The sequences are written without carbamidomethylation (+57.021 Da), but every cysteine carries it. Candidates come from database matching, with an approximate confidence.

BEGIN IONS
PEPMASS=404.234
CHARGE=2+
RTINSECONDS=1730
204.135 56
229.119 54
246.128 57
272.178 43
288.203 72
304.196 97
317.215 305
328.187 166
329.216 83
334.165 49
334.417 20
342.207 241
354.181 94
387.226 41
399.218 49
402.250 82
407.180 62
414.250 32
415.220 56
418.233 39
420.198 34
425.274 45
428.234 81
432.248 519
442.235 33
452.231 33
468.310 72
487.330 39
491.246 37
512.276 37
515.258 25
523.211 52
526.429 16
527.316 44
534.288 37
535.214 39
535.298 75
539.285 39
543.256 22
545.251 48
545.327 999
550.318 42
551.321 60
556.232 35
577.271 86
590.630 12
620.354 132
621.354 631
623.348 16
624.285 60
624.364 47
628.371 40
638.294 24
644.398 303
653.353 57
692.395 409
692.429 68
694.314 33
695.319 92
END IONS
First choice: YVIDLGK [0.99]
Mods: none; Monoisotopic mass: 806.4538 Da; Bond coverage: 5 of 6; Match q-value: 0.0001; Measured neutral mass: 806.453 Da
Identified fragments: 204.135 = y2, 317.215 = y3, 328.187 = VID internal, 415.220 = y4-NH3, 432.248 = y4, 491.246 = b4, 527.316 = y5-H2O, 545.327 = y5, 644.398 = y6

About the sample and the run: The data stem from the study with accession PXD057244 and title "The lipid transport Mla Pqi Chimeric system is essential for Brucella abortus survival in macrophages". Material from Brucella abortus was analysed. Conditions of this sample: material: cell lysate; extract: Strep-tag affinity pull-down of MpcA (MagStrep XT beads). Protease for the digest: trypsin. Instrument | timsTOF Pro.